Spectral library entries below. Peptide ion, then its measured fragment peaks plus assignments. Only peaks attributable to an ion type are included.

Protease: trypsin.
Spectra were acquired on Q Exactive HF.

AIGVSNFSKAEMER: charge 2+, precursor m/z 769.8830
120.0809; 54.3 = F immonium | 157.1339; 100.0 = a(2) | 158.0930; 16.8 = y(1)-NH3
169.0972; 14.9 = VS-H2O internal | 173.0921; 18.0 = AE-CO internal | 175.1184; 67.0 = y(1)
185.1282; 60.8 = b(2) | 187.1077; 13.8 = VS internal | 200.1383; 14.6 = KA internal
201.0867; 16.3 = AE internal | 202.0833; 16.6 = SN internal | 226.1188; 33.0 = GVS-H2O internal
242.1508; 94.2 = b(3) | 244.1290; 24.9 = GVS internal | 304.1600; 15.8 = y(2)
435.2034; 24.5 = y(3) | 635.2807; 54.6 = y(5) | 759.3604; 16.1 = b(8)-NH3
763.3843; 25.4 = y(6) | 850.4076; 73.4 = y(7) | 997.4781; 38.3 = y(8)
1111.5084; 23.2 = y(9) | 1181.5128; 15.6 = y(10)-NH3 | 1198.5593; 73.7 = y(10)
1354.6398; 35.4 = y(12)
Estimated confidence: 99%

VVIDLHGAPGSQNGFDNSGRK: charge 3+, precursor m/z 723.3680
120.0806; 37.1 = F immonium | 129.1018; 100.0 = y(1)-H2O | 130.0851; 11.5 = y(1)-NH3
147.1123; 15.1 = y(1) | 171.1486; 62.0 = a(2) | 199.1435; 31.2 = b(2)
226.1179; 11.5 = GAP internal | 266.1227; 15.6 = HGA internal | 328.1833; 9.1 = VID internal
427.2528; 14.8 = b(4) | 447.2661; 15.2 = y(4) | 561.3067; 25.1 = y(5)
676.3347; 23.9 = y(6) | 734.4174; 20.8 = b(7) | 805.4451; 21.6 = b(8)
880.4151; 19.7 = y(8) | 994.4598; 14.6 = y(9) | 1363.6327; 13.5 = y(13)
Estimated confidence: 99%

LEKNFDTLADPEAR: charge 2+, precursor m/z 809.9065
120.0810; 9.0 = F immonium | 158.0919; 1.7 = y(1)-NH3 | 175.1190; 12.5 = y(1)
187.0706; 2.7 = AD internal | 199.1083; 2.9 = PE-CO internal | 215.1394; 7.0 = a(2)
227.1018; 2.0 = PE internal | 229.1295; 2.8 = y(2)-NH3 | 243.1347; 2.9 = b(2)
246.1561; 26.5 = y(2) | 262.1182; 1.8 = NF internal | 353.2183; 1.9 = b(3)-H2O
455.2238; 7.9 = y(4)-NH3 | 468.2461; 3.9 = b(4)-NH3 | 472.2513; 100.0 = y(4)
485.2725; 8.7 = b(4) | 570.2576; 2.0 = y(5)-NH3 | 587.2817; 2.2 = y(5)
632.3407; 2.1 = b(5) | 658.3090; 6.0 = y(6) | 771.3944; 5.5 = y(7)
872.4474; 12.0 = y(8) | 987.4777; 9.8 = y(9) | 1134.5397; 8.9 = y(10)
1248.5940; 8.3 = y(11)
Estimated confidence: 99%